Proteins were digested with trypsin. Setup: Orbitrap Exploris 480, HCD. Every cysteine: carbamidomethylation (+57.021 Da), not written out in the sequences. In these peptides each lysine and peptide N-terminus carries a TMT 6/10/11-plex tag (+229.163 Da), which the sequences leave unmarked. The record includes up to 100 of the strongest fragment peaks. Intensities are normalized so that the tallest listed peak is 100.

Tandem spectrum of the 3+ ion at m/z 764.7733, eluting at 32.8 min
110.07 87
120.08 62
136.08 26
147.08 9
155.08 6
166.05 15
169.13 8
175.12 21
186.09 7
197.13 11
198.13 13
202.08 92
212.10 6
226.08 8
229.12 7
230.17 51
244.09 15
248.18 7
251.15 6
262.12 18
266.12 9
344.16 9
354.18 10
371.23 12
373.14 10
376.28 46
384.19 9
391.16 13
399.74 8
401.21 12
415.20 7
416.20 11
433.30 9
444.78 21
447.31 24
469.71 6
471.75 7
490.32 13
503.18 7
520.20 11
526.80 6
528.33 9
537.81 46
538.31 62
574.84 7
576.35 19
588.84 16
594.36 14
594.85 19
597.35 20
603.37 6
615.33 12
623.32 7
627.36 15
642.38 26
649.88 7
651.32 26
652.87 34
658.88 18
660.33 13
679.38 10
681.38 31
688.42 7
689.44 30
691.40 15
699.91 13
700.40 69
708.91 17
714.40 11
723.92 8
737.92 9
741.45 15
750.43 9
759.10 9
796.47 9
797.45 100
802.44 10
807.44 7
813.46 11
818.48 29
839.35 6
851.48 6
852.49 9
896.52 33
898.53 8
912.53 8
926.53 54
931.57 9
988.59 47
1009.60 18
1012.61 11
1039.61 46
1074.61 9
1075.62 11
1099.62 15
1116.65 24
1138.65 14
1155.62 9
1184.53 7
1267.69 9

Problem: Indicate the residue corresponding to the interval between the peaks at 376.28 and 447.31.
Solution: The residue matching the gap of 71.03 is alanine (A), residue mass 71.04.

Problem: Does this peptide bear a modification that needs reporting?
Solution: No, nothing to report.

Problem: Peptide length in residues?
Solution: Length: 17 residues.

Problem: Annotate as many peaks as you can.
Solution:
y1	376.28
y2	447.31
y3	576.35
y4	689.44
y5	818.48
y6	931.57
y7	988.59
y8	1116.65
y9++	627.36
b3	528.33
b4	642.38
b5	741.45
b7	926.53
b8	1039.61
b9++	588.84
b10++	652.87
b11++	681.38
b12++	737.92
b13++	802.44
y8-NH3	1099.62
a7	898.53
parent-NH3+++	759.10
immonium H	110.07
cleaved tag	230.17

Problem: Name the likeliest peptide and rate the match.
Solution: NALNVGQLHQGIELEAK
Chance of being right: 0.99

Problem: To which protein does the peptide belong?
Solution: TonB-dependent receptor (EU348_22185, A0A411DTJ3, Chryseobacterium indologenes), residues 656 to 672.

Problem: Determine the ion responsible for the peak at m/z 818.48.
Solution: Ion: y5. m/z: 818.48. Corresponds to the last 5 residues (ELEAK), charge 1+.